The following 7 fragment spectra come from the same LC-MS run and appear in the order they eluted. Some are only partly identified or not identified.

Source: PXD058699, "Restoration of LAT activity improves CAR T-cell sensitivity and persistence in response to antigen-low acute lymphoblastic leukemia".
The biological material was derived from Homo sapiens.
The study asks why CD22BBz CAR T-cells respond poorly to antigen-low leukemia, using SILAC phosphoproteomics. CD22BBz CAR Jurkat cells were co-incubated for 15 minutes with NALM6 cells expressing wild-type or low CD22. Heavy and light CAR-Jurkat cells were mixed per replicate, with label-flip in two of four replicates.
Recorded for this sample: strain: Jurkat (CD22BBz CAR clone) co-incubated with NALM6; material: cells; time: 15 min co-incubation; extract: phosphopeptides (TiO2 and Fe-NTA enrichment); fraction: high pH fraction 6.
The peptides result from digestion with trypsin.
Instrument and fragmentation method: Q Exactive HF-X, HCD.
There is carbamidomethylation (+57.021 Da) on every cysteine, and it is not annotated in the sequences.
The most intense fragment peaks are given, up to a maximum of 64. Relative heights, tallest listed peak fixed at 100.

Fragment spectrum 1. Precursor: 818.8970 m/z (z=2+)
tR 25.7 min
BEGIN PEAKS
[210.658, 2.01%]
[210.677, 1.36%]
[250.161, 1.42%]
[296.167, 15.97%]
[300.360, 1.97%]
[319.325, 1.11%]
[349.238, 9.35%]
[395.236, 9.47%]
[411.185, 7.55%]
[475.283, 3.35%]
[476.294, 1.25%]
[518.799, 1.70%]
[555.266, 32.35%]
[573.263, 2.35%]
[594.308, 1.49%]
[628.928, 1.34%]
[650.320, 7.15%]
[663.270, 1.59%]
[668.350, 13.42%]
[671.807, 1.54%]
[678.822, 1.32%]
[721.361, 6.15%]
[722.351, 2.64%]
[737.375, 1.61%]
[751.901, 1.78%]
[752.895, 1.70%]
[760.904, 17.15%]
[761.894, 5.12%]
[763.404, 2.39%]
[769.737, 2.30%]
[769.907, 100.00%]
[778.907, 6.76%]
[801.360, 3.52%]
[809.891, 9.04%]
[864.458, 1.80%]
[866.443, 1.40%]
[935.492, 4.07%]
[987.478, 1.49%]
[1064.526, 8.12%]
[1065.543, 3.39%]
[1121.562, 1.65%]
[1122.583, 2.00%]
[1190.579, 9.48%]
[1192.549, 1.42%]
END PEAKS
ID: R[+6.0201]SPSTDITAEGS[+79.9663]PTK[+4.0251] - almost certain
Modified residues: a heavy SILAC label on R1, phosphorylation on S12 and a SILAC label on K15
Explained intensity: 51%
Cleavages seen: 8 of 14
From protein: Potassium voltage-gated channel subfamily KQT member 5 (KCNQ5, Q9NR82)
Species: Homo sapiens
Stretches of unproven order: R1-S2, P3-D6, P13-K15
Fragment annotation: 250.16 (b2); 349.24 (y3); 475.28 (y5-H3PO4); 573.26 (y5); 650.32 (b6); 763.40 (b7); 769.91 (precursor-H3PO4++); 809.89 (precursor-H2O++); 864.46 (b8); 935.49 (b9); 987.48 (y9); 1064.53 (b10); 1121.56 (b11); 1190.58 (b12-H3PO4)

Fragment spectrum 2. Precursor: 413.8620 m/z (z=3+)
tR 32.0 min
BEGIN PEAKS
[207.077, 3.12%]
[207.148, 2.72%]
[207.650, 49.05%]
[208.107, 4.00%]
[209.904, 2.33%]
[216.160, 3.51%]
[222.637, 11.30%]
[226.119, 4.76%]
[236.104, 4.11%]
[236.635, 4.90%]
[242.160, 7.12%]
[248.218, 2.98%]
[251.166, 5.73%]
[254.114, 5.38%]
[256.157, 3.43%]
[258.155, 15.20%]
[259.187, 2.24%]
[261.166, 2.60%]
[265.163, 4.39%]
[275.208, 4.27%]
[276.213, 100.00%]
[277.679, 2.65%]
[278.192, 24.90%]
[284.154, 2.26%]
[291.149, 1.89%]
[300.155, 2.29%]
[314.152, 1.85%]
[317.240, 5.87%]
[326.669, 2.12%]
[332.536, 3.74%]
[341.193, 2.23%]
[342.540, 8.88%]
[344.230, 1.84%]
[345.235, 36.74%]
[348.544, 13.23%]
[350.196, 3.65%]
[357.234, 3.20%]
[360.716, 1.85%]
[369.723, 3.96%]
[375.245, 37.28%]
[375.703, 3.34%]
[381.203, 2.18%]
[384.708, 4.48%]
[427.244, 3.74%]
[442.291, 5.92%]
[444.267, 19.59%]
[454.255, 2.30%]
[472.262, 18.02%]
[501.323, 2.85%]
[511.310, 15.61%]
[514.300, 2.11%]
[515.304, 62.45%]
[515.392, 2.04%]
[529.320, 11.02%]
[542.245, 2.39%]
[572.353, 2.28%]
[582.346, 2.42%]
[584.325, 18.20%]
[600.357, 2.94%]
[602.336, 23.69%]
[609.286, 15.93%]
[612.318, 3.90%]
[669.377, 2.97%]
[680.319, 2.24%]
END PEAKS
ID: R[+6.0201]LS[+79.9663]PSAS[+79.9663]PPR[+6.0201] - almost certain
Modified residues: a heavy SILAC label on R1, phosphorylation on S3, phosphorylation on S7 and a heavy SILAC label on R10
Explained intensity: 62%
Cleavages seen: 5 of 9
From protein: Serine/arginine repetitive matrix protein 1 (SRRM1, Q8IYB3)
Species: Homo sapiens
Stretches of unproven order: R1-L2, S3-S5, P9-R10
Fragment annotation: 222.64 (y4-H3PO4++); 248.22 (a2); 258.16 (y5-H3PO4++); 259.19 (b2-NH3); 261.17 (y2-NH3); 265.16 (b5-H3PO4++); 276.21 (b2); 278.19 (y2); 314.15 (b5++); 345.24 (b3-H3PO4); 350.20 (y7-H3PO4++); 357.23 (y3-H2O); 375.25 (y3); 381.20 (precursor-H3PO4+++); 442.29 (b4-H3PO4); 444.27 (y4-H3PO4); 515.30 (y5-H3PO4); 529.32 (b5-H3PO4); 542.25 (y4); 600.36 (b6-H3PO4); 602.34 (y6-H3PO4); 609.29 (b5-H2O); 680.32 (b6-H2O)

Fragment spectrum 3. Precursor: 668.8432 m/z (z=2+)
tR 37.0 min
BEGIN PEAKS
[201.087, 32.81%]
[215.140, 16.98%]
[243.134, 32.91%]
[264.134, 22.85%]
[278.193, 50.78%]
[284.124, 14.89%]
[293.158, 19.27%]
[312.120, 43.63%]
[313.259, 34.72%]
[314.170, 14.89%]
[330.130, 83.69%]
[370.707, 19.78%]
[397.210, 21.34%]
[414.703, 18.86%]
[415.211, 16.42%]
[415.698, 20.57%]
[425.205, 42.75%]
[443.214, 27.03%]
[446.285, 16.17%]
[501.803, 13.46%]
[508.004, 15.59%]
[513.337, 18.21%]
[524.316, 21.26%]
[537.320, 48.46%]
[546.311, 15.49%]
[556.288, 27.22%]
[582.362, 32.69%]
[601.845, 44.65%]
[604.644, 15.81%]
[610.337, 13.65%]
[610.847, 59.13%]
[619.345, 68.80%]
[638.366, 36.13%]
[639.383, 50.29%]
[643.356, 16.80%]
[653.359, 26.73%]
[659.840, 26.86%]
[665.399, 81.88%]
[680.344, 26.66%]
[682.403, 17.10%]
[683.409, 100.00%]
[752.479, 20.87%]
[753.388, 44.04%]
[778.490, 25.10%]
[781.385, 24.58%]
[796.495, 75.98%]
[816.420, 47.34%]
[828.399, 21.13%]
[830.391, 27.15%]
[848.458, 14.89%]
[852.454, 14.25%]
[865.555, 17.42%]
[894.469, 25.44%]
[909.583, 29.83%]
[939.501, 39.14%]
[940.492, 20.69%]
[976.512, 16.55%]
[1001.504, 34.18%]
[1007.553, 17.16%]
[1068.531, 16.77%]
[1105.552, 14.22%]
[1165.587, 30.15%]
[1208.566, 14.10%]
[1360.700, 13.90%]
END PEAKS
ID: EAELLTS[+79.9663]AEK[+4.0251]R[+6.0201] - almost certain
Modified residues: phosphorylation on S7, a SILAC label on K10 and a heavy SILAC label on R11
Explained intensity: 34%
Cleavages seen: 7 of 10
From protein: Mitotic checkpoint serine/threonine-protein kinase BUB1 beta (BUB1B, O60566)
Species: Homo sapiens
Stretches of unproven order: E1-A2, A8-E9, K10-R11
Fragment annotation: 201.09 (b2); 312.12 (b3-H2O); 313.26 (y2); 314.17 (AEL internal); 330.13 (b3); 425.21 (b4-H2O); 443.21 (b4); 513.34 (y4); 582.36 (y5-H3PO4); 659.84 (precursor-H2O++); 680.34 (y5); 683.41 (y6-H3PO4); 781.39 (y6); 796.50 (y7-H3PO4); 894.47 (y7); 909.58 (y8-H3PO4); 1007.55 (y8)

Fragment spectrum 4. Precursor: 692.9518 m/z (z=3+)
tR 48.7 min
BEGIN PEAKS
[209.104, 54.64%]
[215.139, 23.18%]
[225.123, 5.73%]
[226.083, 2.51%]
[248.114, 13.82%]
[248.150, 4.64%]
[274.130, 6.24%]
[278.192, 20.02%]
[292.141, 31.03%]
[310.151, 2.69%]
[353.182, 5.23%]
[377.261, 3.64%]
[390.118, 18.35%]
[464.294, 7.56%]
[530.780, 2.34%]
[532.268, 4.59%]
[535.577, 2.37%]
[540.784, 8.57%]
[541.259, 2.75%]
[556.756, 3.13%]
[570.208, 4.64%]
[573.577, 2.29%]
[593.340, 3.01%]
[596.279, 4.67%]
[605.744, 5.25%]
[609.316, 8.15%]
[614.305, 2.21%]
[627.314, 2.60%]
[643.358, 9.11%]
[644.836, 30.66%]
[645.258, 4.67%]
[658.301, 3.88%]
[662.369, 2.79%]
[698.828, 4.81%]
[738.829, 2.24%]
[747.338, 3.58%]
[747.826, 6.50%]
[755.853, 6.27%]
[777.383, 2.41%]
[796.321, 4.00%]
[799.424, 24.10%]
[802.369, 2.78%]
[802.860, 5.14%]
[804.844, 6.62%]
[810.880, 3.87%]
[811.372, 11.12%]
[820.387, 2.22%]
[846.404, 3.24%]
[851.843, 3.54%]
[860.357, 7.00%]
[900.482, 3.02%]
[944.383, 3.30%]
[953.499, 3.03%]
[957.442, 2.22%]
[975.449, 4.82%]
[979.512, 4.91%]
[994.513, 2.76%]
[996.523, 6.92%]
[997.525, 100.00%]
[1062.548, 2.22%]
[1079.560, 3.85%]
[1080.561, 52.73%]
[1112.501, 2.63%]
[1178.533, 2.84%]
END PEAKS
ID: EIQNGNLHES[+79.9663]DS[+79.9663]ESVPR[+6.0201] - almost certain
Modified residues: phosphorylation on S10, phosphorylation on S12 and a heavy SILAC label on R17
Explained intensity: 16%
Cleavages seen: 4 of 16
From protein: Kinectin (KTN1, Q86UP2)
Species: Homo sapiens
Stretches of unproven order: E1-S12, P16-R17
Fragment annotation: 215.14 (a2); 225.12 (b2-H2O); 278.19 (y2); 353.18 (b3-H2O); 377.26 (y3); 464.29 (y4); 593.34 (y5); 605.74 (y10-H3PO4++); 662.37 (y6-H3PO4); 747.83 (y13-H3PO4++); 777.38 (y7-H3PO4); 804.84 (y14-H3PO4++); 944.38 (y8-H3PO4)

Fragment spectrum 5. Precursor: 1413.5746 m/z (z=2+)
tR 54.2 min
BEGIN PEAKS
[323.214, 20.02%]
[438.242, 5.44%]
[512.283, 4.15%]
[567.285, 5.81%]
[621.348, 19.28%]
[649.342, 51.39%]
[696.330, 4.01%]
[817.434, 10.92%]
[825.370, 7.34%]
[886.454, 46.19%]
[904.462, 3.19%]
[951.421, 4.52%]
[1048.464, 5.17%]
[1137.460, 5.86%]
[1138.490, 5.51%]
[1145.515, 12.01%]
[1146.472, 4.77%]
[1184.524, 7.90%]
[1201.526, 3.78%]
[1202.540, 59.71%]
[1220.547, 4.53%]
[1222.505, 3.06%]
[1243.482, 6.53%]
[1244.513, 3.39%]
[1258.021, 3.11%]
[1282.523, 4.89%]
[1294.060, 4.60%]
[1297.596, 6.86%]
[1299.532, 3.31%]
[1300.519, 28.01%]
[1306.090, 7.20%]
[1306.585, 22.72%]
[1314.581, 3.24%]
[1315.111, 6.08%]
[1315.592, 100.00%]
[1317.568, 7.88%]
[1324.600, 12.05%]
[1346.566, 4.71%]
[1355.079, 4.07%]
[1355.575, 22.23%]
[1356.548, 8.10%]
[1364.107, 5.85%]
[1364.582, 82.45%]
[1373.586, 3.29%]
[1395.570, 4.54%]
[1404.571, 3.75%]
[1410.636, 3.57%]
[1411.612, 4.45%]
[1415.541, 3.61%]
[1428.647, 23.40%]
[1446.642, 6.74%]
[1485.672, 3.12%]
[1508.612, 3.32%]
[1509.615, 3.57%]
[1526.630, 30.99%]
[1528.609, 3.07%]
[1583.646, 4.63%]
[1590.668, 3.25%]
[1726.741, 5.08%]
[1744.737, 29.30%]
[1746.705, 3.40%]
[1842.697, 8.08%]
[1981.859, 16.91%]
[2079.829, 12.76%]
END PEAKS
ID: AAAAGLGHPAS[+79.9663]PGGSEDGPPGS[+79.9663]EEEDAAR[+6.0201] - almost certain
Modified residues: phosphorylation on S11, phosphorylation on S22 and a heavy SILAC label on R29
Explained intensity: 64%
Cleavages seen: 12 of 28
From protein: AT-rich interactive domain-containing protein 3A (ARID3A, Q99856)
Species: Homo sapiens
Stretches of unproven order: A1-G7, P9-A10, P12-E16, P19-S22, A27-R29
Fragment annotation: 323.21 (y3); 438.24 (y4); 512.28 (b7); 567.29 (y5); 621.35 (a8); 649.34 (b8); 696.33 (y6); 817.43 (b10); 825.37 (y7); 886.45 (b11-H3PO4); 951.42 (y9-H3PO4); 1048.46 (y10-H3PO4); 1137.46 (y23-H3PO4++); 1145.52 (y11-H3PO4); 1202.54 (y12-H3PO4); 1222.51 (y25-H3PO4++); 1243.48 (y11); 1258.02 (y26-H3PO4++); 1300.52 (y12); 1317.57 (y13-H3PO4); 1364.58 (precursor-H3PO4++); 1404.57 (precursor-H2O++); 1411.61 (b16); 1415.54 (y13); 1428.65 (b17-H3PO4); 1485.67 (b18-H3PO4); 1508.61 (b17-H2O); 1509.62 (b17-H2O isotope); 1526.63 (b17); 1583.65 (b18); 1590.67 (y16-H3PO4); 1744.74 (y18-H3PO4); 1842.70 (y18); 2079.83 (y21-H3PO4)

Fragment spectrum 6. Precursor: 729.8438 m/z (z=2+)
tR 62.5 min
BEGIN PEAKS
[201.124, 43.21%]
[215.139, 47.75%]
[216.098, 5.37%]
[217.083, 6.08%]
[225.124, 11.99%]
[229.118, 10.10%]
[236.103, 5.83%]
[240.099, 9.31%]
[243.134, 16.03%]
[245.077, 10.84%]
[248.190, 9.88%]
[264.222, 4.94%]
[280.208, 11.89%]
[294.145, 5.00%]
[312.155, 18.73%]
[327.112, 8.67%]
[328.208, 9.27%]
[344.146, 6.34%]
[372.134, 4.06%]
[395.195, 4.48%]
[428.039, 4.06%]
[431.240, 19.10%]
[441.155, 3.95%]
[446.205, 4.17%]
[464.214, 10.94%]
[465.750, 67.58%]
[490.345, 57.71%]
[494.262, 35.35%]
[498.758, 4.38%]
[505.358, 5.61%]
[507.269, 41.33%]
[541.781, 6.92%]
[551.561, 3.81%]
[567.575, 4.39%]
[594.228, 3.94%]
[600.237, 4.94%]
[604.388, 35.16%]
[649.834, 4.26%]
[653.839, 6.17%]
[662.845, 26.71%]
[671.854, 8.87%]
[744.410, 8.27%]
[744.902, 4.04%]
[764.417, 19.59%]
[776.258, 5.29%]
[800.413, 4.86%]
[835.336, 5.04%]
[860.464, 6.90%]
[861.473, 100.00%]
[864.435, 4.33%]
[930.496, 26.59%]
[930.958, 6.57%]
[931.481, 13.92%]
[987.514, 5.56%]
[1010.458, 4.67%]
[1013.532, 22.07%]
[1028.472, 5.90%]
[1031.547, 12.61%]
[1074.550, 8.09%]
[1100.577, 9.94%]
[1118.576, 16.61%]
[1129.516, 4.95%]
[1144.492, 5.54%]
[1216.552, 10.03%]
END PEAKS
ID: ELSTS[+79.9663]PCNPIVR[+6.0201] - almost certain
Modified residues: phosphorylation on S5 and a heavy SILAC label on R12
Explained intensity: 58%
Cleavages seen: 8 of 11
From protein: Zinc finger protein 106 (ZNF106, Q9H2Y7)
Species: Homo sapiens
Stretches of unproven order: E1-L2, P9-I10, V11-R12
Fragment annotation: 201.12 (LS internal); 215.14 (a2); 225.12 (b2-H2O); 243.13 (b2); 280.21 (y2); 312.16 (b3-H2O); 372.13 (PCN internal); 431.24 (y7++); 465.75 (y8-H3PO4++); 490.35 (y4); 604.39 (y5); 764.42 (y6); 861.47 (y7); 930.50 (y8-H3PO4); 1010.46 (y8-H2O); 1028.47 (y8); 1031.55 (y9-H3PO4); 1118.58 (y10-H3PO4); 1129.52 (y9); 1216.55 (y10)

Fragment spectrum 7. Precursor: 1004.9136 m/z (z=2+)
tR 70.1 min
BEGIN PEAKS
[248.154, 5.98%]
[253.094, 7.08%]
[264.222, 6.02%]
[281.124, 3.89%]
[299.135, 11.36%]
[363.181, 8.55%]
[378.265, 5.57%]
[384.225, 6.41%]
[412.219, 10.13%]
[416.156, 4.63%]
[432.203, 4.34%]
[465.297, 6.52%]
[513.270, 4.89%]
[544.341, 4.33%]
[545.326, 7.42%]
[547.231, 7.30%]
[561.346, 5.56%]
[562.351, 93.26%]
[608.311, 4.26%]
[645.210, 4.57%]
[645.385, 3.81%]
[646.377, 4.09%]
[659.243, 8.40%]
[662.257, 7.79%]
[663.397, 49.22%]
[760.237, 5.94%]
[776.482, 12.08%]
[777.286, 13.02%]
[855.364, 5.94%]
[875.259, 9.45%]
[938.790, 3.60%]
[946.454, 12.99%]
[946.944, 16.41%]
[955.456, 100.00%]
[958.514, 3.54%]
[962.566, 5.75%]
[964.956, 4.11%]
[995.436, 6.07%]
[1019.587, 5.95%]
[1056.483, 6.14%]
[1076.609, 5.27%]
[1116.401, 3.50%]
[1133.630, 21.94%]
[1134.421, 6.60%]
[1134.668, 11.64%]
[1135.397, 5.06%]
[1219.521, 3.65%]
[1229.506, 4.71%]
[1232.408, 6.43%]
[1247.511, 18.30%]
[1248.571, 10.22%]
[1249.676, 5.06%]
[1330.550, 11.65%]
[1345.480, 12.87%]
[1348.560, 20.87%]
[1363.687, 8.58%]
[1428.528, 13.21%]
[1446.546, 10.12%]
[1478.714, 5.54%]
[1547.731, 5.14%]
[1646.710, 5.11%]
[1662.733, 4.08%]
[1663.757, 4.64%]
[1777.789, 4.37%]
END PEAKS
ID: DHYQDPVPGIT[+79.9663]PSSS[+79.9663]SR[+6.0201] - less likely or DHYQDPVPGIT[+79.9663]PSSSS[+79.9663]R[+6.0201] - less likely or DHYQDPVPGIT[+79.9663]PS[+79.9663]SSSR[+6.0201] - less likely or DHYQDPVPGIT[+79.9663]PSS[+79.9663]SSR[+6.0201] - less likely
Too few site-determining ions to place the modification firmly.
Fragment annotation for the leading candidate: 253.09 (b2); 416.16 (b3); 608.31 (y6-H3PO4); 659.24 (b5); 855.36 (b7); 1056.48 (y10-H3PO4)